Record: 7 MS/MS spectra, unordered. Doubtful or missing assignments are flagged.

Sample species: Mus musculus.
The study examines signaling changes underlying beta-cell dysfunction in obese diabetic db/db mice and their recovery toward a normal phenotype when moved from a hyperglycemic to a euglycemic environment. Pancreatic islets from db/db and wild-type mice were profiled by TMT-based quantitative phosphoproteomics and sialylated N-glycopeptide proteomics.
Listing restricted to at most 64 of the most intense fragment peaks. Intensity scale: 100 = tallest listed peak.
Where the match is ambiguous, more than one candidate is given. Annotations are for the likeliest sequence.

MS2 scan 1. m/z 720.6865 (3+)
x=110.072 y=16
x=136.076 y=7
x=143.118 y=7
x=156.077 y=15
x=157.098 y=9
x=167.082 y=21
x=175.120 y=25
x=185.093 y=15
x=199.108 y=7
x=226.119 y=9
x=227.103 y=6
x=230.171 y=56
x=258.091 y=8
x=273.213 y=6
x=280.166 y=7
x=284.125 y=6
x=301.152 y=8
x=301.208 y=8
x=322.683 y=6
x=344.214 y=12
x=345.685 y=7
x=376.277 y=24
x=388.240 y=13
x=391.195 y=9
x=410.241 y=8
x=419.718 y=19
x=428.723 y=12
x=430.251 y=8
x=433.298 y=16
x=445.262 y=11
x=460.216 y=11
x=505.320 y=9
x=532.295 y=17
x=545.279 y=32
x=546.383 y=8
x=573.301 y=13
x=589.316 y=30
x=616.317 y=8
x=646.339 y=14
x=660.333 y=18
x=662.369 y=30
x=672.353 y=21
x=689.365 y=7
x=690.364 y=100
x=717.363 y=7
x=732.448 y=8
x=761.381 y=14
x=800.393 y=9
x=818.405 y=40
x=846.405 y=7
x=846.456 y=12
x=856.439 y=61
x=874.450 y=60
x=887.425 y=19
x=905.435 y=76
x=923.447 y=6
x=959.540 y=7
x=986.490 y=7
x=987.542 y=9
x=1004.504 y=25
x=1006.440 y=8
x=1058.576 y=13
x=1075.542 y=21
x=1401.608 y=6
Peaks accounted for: 157.098: internal-PS-CO | 167.082: internal-PS-H2O | 175.120: y1 | 185.093: internal-PS | 199.108: internal-TP | 230.171: whole tag | 344.214: b1 | 391.195: y3 | 445.262: b2 | 460.216: y4-H3PO4 | 532.295: b3 | 573.301: y5-H3PO4 | 589.316: b4 | 660.333: y6-H3PO4 | 662.369: a5 | 672.353: b5-H2O | 690.364: b5 | 761.381: y7-H3PO4 | 818.405: y8-H3PO4 | 846.456: a7 | 856.439: b7-H2O | 874.450: b7 | 905.435: y9-H3PO4 | 959.540: a8 | 987.542: b8 | 1004.504: y10-H3PO4 | 1058.576: b9 | 1075.542: y11-H3PO4
Proposed peptides:
1. (tmt)-NTSGTPSIAVSGTSLS(ph)SER, probability 90%
2. (tmt)-NTSGTPSIAVSGTSLSS(ph)ER, probability 10%
Too few site-determining ions to place the modification firmly.
Mods: a TMT 6/10/11-plex tag on the N-terminus and phosphorylation on S16; Precursor mass error: +3.1 ppm; Source protein: Synaptotagmin-like protein 5 (Sytl5, Q80T23)

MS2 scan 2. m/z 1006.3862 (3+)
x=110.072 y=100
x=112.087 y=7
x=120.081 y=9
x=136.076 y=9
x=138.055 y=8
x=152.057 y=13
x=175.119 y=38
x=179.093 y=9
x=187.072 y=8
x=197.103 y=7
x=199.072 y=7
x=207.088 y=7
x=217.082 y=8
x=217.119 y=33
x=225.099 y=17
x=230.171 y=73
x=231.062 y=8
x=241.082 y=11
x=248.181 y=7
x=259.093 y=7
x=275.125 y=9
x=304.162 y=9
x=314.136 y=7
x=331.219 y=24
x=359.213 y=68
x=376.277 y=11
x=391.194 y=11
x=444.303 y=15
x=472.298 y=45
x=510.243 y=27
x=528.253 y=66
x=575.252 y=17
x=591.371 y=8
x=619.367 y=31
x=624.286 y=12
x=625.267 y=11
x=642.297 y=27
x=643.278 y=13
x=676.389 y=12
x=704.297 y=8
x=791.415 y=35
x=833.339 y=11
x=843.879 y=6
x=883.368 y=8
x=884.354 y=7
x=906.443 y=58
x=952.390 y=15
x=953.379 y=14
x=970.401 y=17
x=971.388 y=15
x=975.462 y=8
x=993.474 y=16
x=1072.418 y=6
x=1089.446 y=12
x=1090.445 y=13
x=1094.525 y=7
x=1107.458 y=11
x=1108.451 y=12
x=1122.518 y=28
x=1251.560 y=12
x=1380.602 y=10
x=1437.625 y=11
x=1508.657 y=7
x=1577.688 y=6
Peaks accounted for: 110.072: imm(H) | 112.087: imm(R-NH3) | 120.081: imm(F) | 175.119: y1 | 187.072: internal-EG | 197.103: internal-HS-CO | 199.072: internal-SE-H2O | 207.088: internal-HS-H2O | 217.082: internal-SE | 225.099: internal-HS | 230.171: whole tag | 231.062: internal-DD | 241.082: internal-EE-H2O | 259.093: internal-EE | 275.125: internal-HH | 304.162: y2 | 331.219: a1 | 359.213: b1 | 391.194: y3 | 444.303: a2 | 472.298: b2 | 510.243: y4-H2O | 528.253: y4 | 591.371: a3 | 619.367: b3 | 624.286: y5-H2O | 625.267: y5-NH3 | 642.297: y5 | 676.389: b4 | 791.415: b5 | 883.368: y8-H3PO4 | 906.443: b6 | 970.401: y9-H3PO4 | 975.462: b7-H2O | 993.474: b7 | 1094.525: a8 | 1107.458: y10-H3PO4 | 1108.451: y10-H3PO4 isotope | 1122.518: b8 | 1251.560: b9 | 1380.602: b10 | 1437.625: b11 | 1508.657: b12 | 1577.688: b13-H3PO4
Proposed peptides:
1. (tmt)-ELFGDDSEEEGAS(ph)HHSGS(ph)DNHSER, probability 60%
2. (tmt)-ELFGDDSEEEGAS(ph)HHS(ph)GSDNHSER, probability 35%
Too few site-determining ions to place the modification firmly.
Source protein: RNA polymerase-associated protein LEO1 (Leo1, Q5XJE5)

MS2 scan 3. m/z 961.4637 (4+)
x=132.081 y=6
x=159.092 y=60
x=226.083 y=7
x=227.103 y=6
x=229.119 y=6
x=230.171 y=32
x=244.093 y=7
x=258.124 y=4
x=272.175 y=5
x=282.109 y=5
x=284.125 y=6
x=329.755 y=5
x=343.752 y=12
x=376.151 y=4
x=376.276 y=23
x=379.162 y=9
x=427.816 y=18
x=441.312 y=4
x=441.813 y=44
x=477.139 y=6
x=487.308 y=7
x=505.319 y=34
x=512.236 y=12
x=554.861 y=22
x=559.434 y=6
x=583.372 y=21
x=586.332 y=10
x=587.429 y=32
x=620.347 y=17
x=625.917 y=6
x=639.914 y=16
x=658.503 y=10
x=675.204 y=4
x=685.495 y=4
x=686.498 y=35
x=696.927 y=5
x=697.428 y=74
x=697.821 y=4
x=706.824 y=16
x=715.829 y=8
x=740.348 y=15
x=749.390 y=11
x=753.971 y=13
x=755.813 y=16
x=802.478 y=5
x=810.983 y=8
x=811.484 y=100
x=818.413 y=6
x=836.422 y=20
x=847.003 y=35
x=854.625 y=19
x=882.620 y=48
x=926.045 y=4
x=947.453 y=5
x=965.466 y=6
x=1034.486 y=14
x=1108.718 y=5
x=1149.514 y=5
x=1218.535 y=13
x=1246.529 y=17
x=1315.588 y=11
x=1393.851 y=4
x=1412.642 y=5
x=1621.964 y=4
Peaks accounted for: 159.092: imm(W) | 226.083: internal-NE-H2O | 227.103: internal-PE | 229.119: internal-LD | 230.171: whole tag | 244.093: internal-NE | 258.124: internal-AW | 284.125: internal-PEG | 343.752: b2^2+ | 376.276: y1 | 441.813: b4^2+ | 477.139: internal-PPS(ph)D | 487.308: y2-H2O | 505.319: y2 | 512.236: internal-PEGLD | 554.861: b6^2+ | 559.434: a1 | 583.372: b7^2+ | 587.429: b1 | 620.347: y3 | 639.914: b8^2+ | 658.503: a2 | 686.498: b2 | 697.428: b9^2+ | 749.390: y4 | 753.971: b10^2+ | 755.813: y11-H3PO4^2+ | 802.478: b11-H2O^2+ | 811.484: b11^2+ | 818.413: y5-H2O | 836.422: y5 | 847.003: b12^2+ | 854.625: a4 | 882.620: b4 | 947.453: y6-H2O | 965.466: y6 | 1034.486: y7-H3PO4 | 1108.718: b6 | 1149.514: y8-H3PO4 | 1393.851: b9 | 1621.964: b11
Proposed peptides:
1. (tmt)-K(tmt)VPVPEGLDLDAWINEPPS(ph)DS(ph)ESEDEK(tmt), probability 98%
Mods: a TMT 6/10/11-plex tag on the N-terminus, a TMT 6/10/11-plex tag on K1, phosphorylation on S19, phosphorylation on S21 and a TMT 6/10/11-plex tag on K27; Precursor mass error: +1.6 ppm; Source protein: AP-3 complex subunit delta-1 (Ap3d1, O54774)

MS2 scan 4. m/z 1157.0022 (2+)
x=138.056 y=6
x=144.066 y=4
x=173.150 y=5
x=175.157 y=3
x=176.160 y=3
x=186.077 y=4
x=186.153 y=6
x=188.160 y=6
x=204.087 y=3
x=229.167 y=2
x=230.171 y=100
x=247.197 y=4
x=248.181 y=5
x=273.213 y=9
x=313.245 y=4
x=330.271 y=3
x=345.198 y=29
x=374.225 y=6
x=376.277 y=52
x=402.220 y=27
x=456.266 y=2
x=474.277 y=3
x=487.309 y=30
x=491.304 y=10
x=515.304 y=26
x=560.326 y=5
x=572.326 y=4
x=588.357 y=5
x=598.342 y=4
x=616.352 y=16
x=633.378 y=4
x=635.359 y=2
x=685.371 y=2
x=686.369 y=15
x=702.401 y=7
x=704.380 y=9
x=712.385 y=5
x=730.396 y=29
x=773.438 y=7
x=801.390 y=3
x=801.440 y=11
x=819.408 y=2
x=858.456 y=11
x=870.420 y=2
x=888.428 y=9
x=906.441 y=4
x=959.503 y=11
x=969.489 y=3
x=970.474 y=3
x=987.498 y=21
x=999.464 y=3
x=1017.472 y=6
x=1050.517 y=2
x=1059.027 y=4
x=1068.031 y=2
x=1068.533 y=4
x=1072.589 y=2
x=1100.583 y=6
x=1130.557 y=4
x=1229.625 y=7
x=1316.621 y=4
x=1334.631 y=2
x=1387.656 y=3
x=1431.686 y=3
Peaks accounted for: 230.171: whole tag | 345.198: b1 | 374.225: a2 | 376.277: y1 | 402.220: b2 | 474.277: y2-NH3 | 487.309: a3 | 491.304: y2 | 515.304: b3 | 560.326: y3-H2O | 588.357: a4 | 598.342: b4-H2O | 616.352: b4 | 635.359: y4 | 702.401: a5 | 704.380: y5-H3PO4 | 712.385: b5-H2O | 730.396: b5 | 773.438: a6 | 801.440: b6 | 819.408: y6-H3PO4 | 858.456: b7 | 959.503: a8 | 969.489: b8-H2O | 970.474: b8-NH3 | 987.498: b8 | 1072.589: a9 | 1100.583: b9 | 1229.625: b10
Proposed peptides:
1. (tmt)-DGLTNAGELES(ph)DS(ph)GSDK(tmt), probability 70%
2. (tmt)-DGLTNAGELES(ph)DSGS(ph)DK(tmt), probability 25%
Too few site-determining ions to place the modification firmly.
Source protein: Polycomb complex protein BMI-1 (Bmi1, P25916)

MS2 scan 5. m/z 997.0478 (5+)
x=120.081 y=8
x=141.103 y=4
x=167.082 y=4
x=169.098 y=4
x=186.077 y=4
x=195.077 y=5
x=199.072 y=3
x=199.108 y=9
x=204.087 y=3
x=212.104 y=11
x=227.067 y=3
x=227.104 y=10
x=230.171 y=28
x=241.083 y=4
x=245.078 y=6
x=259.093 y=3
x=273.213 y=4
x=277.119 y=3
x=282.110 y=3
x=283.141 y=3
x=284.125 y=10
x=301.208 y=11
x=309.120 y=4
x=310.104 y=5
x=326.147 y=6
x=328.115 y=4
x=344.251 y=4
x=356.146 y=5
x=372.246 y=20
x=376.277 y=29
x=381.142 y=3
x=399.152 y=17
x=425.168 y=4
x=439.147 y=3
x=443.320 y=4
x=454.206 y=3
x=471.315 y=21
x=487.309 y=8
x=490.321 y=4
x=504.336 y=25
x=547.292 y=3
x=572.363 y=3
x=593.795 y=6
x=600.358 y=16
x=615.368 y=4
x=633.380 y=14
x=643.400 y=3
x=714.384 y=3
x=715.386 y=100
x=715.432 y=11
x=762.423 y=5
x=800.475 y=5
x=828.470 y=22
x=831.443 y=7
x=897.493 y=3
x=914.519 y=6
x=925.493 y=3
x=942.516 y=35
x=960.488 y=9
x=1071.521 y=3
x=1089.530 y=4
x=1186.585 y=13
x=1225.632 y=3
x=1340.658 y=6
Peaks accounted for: nothing assigned
Proposed peptides: no reliable match

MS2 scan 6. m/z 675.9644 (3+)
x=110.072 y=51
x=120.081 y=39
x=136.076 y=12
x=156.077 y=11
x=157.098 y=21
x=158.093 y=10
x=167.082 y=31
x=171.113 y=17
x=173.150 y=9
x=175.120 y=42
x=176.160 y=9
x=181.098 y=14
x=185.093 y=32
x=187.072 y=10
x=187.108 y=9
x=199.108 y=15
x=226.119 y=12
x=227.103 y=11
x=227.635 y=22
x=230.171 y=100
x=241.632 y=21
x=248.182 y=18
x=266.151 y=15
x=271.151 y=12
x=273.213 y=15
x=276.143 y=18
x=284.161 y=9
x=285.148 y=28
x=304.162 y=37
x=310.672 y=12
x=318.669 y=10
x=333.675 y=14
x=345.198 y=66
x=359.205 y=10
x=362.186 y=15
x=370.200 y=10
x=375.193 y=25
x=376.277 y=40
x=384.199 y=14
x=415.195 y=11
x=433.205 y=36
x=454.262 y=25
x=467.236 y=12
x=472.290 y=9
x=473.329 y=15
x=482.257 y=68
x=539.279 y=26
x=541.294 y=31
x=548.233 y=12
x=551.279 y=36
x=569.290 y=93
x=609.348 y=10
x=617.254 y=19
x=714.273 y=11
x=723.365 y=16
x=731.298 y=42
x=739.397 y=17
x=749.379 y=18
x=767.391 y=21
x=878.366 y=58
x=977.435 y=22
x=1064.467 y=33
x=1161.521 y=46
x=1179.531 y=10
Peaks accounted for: 110.072: imm(H) | 120.081: imm(F) | 157.098: internal-SP-CO | 158.093: y1-NH3 | 167.082: internal-SP-H2O | 171.113: internal-PT-CO | 175.120: y1 | 181.098: internal-PT-H2O | 185.093: internal-SP | 187.108: internal-SV | 199.108: internal-PT | 230.171: whole tag | 241.632: b2^2+ | 266.151: internal-PSV-H2O | 276.143: b3-H2O^2+ | 284.161: internal-PSV | 285.148: b3^2+ | 304.162: y2 | 333.675: b4^2+ | 345.198: b1 | 375.193: b5-H2O^2+ | 384.199: b5^2+ | 415.195: y3-H2O | 433.205: y3 | 454.262: a2 | 467.236: b7-H2O^2+ | 482.257: b2 | 541.294: a3 | 548.233: y4 | 551.279: b3-H2O | 569.290: b3 | 617.254: y5-H3PO4 | 731.298: y6-H3PO4 | 739.397: a5 | 749.379: b5-H2O | 767.391: b5 | 878.366: y7-H3PO4 | 977.435: y8-H3PO4 | 1064.467: y9-H3PO4 | 1161.521: y10-H3PO4
Proposed peptides:
1. (tmt)-DHSPTPSVFNS(ph)DEER, probability 99%
Mods: a TMT 6/10/11-plex tag on the N-terminus and phosphorylation on S11; Precursor mass error: +1.7 ppm; Source protein: Pre-mRNA 3'-end-processing factor FIP1 (Fip1l1, Q9D824)

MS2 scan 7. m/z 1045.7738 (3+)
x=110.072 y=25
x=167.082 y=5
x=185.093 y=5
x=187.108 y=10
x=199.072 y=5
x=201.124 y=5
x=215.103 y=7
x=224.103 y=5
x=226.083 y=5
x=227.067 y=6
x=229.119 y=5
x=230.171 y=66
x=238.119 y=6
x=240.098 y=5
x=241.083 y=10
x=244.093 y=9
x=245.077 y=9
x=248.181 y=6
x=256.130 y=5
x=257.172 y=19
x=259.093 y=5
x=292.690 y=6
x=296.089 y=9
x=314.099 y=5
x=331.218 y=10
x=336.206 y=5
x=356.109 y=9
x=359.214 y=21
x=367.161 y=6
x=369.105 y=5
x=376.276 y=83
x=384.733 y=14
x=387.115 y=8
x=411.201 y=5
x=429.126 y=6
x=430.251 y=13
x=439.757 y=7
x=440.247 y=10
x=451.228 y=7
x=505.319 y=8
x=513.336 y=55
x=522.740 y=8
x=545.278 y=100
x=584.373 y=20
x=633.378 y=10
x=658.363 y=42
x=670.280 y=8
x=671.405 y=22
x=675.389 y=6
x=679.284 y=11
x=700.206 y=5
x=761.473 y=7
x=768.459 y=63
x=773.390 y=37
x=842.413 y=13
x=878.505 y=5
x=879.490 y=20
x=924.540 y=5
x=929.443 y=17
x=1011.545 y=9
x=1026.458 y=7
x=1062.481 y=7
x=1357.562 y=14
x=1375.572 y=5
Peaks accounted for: 110.072: imm(H) | 167.082: internal-PS-H2O | 185.093: internal-PS | 187.108: internal-DV-CO | 201.124: internal-DI-CO | 215.103: internal-DV | 227.067: internal-DE-H2O | 229.119: internal-DI | 230.171: whole tag | 238.119: internal-PSA-H2O | 241.083: internal-EE-H2O | 244.093: internal-DQ | 245.077: internal-DE | 256.130: internal-PSA | 257.172: y2^2+ | 259.093: internal-EE | 292.690: y3^2+ | 331.218: a1 | 336.206: y4^2+ | 359.214: b1 | 376.276: y1 | 384.733: y5^2+ | 430.251: b2 | 439.757: y6-H2O^2+ | 440.247: y6-NH3^2+ | 513.336: y2 | 545.278: b3 | 584.373: y3 | 658.363: b4 | 671.405: y4 | 768.459: y5 | 773.390: b5 | 842.413: b6-H2O | 878.505: y6-H2O | 879.490: y6-NH3 | 929.443: b7-H3PO4 | 1011.545: y7
Proposed peptides:
1. (tmt)-EADIDSS(ph)DES(ph)DVEEDVDQPSAHK(tmt), probability 60%
2. (tmt)-EADIDS(ph)SDES(ph)DVEEDVDQPSAHK(tmt), probability 40%
Too few site-determining ions to place the modification firmly.
Source protein: Cleavage and polyadenylation specificity factor subunit 2 (Cpsf2, O35218)